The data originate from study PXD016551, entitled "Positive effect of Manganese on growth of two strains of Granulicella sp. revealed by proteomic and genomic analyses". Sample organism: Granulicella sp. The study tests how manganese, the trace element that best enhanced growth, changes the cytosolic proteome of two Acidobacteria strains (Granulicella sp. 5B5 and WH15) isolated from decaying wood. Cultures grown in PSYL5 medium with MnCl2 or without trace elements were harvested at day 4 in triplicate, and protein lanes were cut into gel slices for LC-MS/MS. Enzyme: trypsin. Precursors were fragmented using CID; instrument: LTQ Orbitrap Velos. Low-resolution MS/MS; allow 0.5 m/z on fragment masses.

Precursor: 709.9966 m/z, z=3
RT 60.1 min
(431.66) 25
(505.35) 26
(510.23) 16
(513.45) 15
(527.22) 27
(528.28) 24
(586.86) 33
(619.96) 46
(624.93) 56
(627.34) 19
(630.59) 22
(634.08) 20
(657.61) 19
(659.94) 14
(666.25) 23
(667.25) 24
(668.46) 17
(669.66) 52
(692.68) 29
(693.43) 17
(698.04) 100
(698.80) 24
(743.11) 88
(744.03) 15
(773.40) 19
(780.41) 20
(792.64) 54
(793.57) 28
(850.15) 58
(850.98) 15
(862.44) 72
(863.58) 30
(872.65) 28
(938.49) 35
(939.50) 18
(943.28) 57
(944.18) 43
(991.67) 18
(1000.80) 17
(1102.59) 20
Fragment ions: 667.25 = y6, 780.41 = y7 +I, 938.49 = y9 +SA, 619.96 = y11++ +HY, 669.66 = y12++ +V, 743.11 = y13++ +F, 792.64 = y14++ +V, 850.15 = y15++ +D, 943.28 = y17++ +GE, 1000.80 = y18++ +N(+0.98), 527.22 = b5-H2O, 773.40 = b7-H2O, 505.35 = b9-H2O++, 586.86 = b10-H2O++, 991.67 = b18++ or y18-H2O++, 939.50 = y9 iso1
Candidate peptides:
1. QN(+0.98)GEDVFVHYSAINSN(+0.98)GFK: 60%
2. QN(+0.98)GEDVFVHYSAIN(+0.98)SNGFK: 15%
Measured neutral mass: 2126.968 Da